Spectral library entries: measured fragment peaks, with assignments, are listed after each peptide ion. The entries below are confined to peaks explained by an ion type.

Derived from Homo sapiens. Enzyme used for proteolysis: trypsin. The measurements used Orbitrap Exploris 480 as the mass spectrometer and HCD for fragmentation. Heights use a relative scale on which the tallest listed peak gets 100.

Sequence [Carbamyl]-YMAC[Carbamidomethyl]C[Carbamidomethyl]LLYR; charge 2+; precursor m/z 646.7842
133.043 11 imm C(cam)
136.075 61 imm Y
158.091 4 y1-NH3+
175.090 6 int(MA-CO)
175.118 34 y1+
179.081 90 a1+
203.083 3 int(MA)
204.078 3 int(AC[Carbamidomethyl]-CO)
207.076 77 b1+
232.074 5 int(AC[Carbamidomethyl])
274.120 3 int(C[Carbamidomethyl]L)
310.119 3 a2+
321.068 4 int(C[Carbamidomethyl]C[Carbamidomethyl])
321.153 5 y2-NH3+
338.114 23 b2+
338.179 26 y2+
363.113 3 int(MAC[Carbamidomethyl])
387.202 3 int(C[Carbamidomethyl]LL)
392.106 4 int(AC[Carbamidomethyl]C[Carbamidomethyl])
409.152 12 b3+
434.149 6 int(C[Carbamidomethyl]C[Carbamidomethyl]L)
451.264 19 y3+
505.187 3 int(AC[Carbamidomethyl]C[Carbamidomethyl]L)
564.348 14 y4+
724.378 37 y5+
884.408 59 y6+
955.445 100 y7+
1086.485 38 y8+
Estimated confidence: fairly confident

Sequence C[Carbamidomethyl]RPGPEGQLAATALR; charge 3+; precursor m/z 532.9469
157.132 9 int(LA-CO)
175.119 48 y1+
185.128 14 int(LA)
186.087 15 int(GQ)
288.202 12 y2+
300.112 24 b2-NH3+
317.137 36 b2+
359.239 10 y3+
460.286 31 y4+
471.211 30 b4+
531.323 86 y5+
602.360 100 y6+
697.301 29 b6+
715.443 39 y7+
754.323 21 b7+
882.381 56 b8+
Estimated confidence: confident